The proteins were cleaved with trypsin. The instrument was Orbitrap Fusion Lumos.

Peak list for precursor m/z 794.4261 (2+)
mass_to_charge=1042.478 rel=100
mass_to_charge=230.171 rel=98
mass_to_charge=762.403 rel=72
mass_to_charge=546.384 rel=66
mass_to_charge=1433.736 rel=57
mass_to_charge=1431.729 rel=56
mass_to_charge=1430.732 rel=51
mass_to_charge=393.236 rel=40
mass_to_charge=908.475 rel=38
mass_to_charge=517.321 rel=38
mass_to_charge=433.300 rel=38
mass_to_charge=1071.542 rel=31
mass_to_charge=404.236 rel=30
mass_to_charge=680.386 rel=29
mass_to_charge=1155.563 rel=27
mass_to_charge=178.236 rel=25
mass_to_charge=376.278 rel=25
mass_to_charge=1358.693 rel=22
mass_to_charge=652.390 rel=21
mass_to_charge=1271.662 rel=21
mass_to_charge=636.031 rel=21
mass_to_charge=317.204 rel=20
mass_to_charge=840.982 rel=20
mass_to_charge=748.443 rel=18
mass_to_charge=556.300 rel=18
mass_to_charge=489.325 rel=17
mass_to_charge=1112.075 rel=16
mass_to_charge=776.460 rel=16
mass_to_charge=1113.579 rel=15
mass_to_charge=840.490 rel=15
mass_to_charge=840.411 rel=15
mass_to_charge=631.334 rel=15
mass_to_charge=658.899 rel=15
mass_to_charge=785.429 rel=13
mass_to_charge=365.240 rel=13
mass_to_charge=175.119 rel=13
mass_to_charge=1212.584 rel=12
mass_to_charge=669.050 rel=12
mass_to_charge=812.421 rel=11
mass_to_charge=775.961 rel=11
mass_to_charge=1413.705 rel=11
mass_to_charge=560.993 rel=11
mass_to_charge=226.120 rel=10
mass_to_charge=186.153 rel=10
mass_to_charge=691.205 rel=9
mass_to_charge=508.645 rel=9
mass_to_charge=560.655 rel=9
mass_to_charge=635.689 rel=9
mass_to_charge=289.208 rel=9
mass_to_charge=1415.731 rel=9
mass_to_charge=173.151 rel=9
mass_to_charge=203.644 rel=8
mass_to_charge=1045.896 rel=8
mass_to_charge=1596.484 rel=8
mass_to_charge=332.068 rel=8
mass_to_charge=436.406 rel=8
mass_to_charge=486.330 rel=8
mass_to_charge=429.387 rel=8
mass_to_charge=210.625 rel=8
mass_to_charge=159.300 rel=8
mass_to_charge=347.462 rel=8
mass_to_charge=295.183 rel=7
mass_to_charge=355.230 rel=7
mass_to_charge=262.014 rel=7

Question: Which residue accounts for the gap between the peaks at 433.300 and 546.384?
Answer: The gap comes to 113.084. The residue that fits is leucine or isoleucine (L/I), residue mass 113.084.

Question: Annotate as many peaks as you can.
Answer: y1 +K(+229.16) 376.28 | y2 +G 433.30 | y3 +I 546.38 | y5 +SD 748.44 | y6 +C(+57.02) 908.48 | y7 +Y 1071.54 | y9 +SL 1271.66 | b1 +(+229.16)-S 317.20 | b2 +S 404.24 | b3 +L 517.32 | b4 +Y 680.39 | b5 +C(+57.02) 840.41 | b7 +SD 1042.48 | b8 +I 1155.56 | b9 +G 1212.58 | a1 289.21 | a3 489.33 | a4 652.39 | a5 812.42 | precursor-H2O++ 785.43 | cleaved tag 230.17

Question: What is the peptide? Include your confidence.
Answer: {"(+229.16)-SSLYC(+57.02)SDIGK(+229.16)": "99%"}

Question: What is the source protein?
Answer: 2-oxoadipate dehydrogenase complex component E1 (DHTKD1, A0ABI7Y358), residues 380 to 389.

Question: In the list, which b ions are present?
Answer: b1, b2, b3, b4, b5, b7, b8 and b9.

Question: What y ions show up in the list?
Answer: y1, y2, y3, y5, y6, y7 and y9.

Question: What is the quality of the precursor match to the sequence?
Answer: Compared with the calculated m/z (794.4263), the error amounts to -0.2 ppm.